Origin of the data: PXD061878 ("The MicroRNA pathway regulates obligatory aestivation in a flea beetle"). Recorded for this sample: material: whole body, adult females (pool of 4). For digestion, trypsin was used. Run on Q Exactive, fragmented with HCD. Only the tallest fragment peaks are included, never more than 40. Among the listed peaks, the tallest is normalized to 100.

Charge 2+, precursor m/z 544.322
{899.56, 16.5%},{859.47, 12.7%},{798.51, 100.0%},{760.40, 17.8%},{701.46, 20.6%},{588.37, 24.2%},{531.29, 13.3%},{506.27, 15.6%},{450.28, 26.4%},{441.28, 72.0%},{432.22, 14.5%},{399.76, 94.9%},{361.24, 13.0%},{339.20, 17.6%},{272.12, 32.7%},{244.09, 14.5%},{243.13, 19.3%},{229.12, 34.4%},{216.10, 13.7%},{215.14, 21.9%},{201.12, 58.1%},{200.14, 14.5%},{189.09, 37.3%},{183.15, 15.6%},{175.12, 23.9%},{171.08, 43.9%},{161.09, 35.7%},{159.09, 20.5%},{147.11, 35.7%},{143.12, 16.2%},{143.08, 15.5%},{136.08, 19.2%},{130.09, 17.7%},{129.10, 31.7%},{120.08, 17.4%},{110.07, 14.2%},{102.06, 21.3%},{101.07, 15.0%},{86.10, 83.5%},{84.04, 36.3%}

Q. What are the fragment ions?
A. [(147.11, "y1 +K"), (361.24, "y3 +TL"), (588.37, "y5 +QV"), (701.46, "y6 +L"), (798.51, "y7 +P"), (399.76, "y7^2"), (899.56, "y8 +T"), (450.28, "y8^2"), (189.09, "b2 +TS"), (129.10, "y1-H2O"), (130.09, "y1-NH3"), (441.28, "y8-H2O^2"), (171.08, "b2-H2O"), (272.12, "b3-H2O"), (161.09, "a2"), (201.12, "internal-VT"), (215.14, "internal-TL"), (339.20, "internal-PLQ"), (84.04, "Imm-Q-NH3"), (86.10, "Imm-L/I"), (101.07, "Imm-Q")]

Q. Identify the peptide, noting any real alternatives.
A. TSTPLQVTLK
Estimated confidence: 0.99

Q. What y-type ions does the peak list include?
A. y1, y3, y5, y6, y7 and y8.

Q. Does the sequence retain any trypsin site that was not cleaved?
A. No site was missed.

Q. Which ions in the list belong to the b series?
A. b2.

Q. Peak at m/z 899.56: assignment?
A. The m/z 899.56 peak is y8, meaning the last 8 residues (TPLQVTLK), charge 1+.